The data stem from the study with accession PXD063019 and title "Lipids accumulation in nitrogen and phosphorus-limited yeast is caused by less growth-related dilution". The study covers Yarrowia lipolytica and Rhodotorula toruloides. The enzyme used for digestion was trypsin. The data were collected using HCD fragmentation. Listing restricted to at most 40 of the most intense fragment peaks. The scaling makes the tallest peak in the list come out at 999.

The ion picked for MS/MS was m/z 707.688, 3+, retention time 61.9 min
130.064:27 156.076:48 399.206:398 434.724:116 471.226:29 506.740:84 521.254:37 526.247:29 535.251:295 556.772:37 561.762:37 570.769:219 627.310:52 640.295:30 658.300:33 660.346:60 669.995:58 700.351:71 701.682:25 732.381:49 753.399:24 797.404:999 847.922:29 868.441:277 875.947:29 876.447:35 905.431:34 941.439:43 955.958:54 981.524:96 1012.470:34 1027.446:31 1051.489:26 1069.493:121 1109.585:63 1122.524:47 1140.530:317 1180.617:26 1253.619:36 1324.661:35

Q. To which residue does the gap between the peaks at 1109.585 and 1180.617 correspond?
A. Observed 71.032, residue mass 71.037, matched to alanine (A).

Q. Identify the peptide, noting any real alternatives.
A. {"LPTDGSSPWAGALAPGARPYH": 0.95}

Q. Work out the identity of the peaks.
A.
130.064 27 none
156.076 48 y_1
399.206 398 y_7²⁺
434.724 116 y_8²⁺
471.226 29 none
506.740 84 none
521.254 37 none
526.247 29 none
535.251 295 none
556.772 37 none
561.762 37 none
570.769 219 none
627.310 52 none
640.295 30 b_7-H2O
658.300 33 b_7
660.346 60 none
669.995 58 y_20³⁺
700.351 71 y_6
701.682 25 precursor-H2O³⁺
732.381 49 y_14²⁺
753.399 24 none
797.404 999 y_7
847.922 29 y_17²⁺
868.441 277 y_8
875.947 29 none
876.447 35 none
905.431 34 y_18²⁺
941.439 43 b_9
955.958 54 y_19²⁺
981.524 96 y_9
1012.470 34 b_10
1027.446 31 none
1051.489 26 b_11-H2O
1069.493 121 b_11
1109.585 63 y_11
1122.524 47 b_12-H2O
1140.530 317 b_12
1180.617 26 y_12
1253.619 36 b_13
1324.661 35 b_14